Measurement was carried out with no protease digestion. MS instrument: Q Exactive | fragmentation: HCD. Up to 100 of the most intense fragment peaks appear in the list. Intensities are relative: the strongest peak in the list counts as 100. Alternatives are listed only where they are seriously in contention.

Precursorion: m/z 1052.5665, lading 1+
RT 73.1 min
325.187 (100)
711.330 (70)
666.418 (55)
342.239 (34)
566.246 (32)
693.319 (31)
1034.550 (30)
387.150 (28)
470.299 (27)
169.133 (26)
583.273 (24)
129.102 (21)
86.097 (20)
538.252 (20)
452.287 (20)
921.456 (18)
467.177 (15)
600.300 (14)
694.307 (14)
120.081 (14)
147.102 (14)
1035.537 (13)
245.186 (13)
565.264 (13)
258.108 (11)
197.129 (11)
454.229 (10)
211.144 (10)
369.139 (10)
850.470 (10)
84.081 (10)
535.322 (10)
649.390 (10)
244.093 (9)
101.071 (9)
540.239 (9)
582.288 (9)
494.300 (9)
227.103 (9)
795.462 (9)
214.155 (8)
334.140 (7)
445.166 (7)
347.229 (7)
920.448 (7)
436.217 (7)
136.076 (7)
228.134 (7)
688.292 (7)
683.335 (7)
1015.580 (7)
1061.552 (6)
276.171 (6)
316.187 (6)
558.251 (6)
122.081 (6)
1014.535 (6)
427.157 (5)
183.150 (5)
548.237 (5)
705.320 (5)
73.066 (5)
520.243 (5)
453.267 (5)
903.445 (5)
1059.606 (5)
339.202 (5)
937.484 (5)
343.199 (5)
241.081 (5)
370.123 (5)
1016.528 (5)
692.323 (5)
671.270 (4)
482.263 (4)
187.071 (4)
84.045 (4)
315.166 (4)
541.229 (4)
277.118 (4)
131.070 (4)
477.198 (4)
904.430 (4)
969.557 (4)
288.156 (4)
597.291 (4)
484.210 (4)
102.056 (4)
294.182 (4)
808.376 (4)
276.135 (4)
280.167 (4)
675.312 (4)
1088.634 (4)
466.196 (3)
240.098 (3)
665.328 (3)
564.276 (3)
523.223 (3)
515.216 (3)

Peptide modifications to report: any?
The answer is no.

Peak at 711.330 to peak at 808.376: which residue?
The difference is 97.046, which corresponds to proline (P), residue mass 97.053.

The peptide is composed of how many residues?
A total of 9 residues.

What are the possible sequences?
QEEPVQPLL
Estimated probability: 99%

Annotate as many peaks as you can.
84.045 -> E-H2O immonium, 86.097 -> L/I immonium, 101.071 -> a1, 102.056 -> E immonium, 169.133 -> PV-CO internal, 183.150 -> PL-CO internal, 197.129 -> PV internal, 211.144 -> PL internal, 227.103 -> EP internal, 228.134 -> VQ internal, 245.186 -> y2, 258.108 -> b2, 325.187 -> PVQ internal, 339.202 -> QPL internal, 342.239 -> y3, 387.150 -> b3, 452.287 -> y4-H2O, 453.267 -> y4-NH3, 454.229 -> EPVQ internal, 466.196 -> b4-H2O, 467.177 -> b4-NH3, 470.299 -> y4, 535.322 -> PVQPL internal, 565.264 -> b5-H2O, 566.246 -> b5-NH3, 583.273 -> b5, 649.390 -> y6-NH3, 666.418 -> y6, 683.335 -> a6, 693.319 -> b6-H2O, 694.307 -> b6-NH3, 711.330 -> b6, 795.462 -> y7, 808.376 -> b7, 1034.550 -> prec-H2O, 1035.537 -> prec-NH3
Another precursor seems to contribute: NENSLFKSL (1+), giving 244.093 -> b2, 347.229 -> y3, 445.166 -> b4, 494.300 -> y4, 558.251 -> b5, 705.320 -> b6, 920.448 -> b8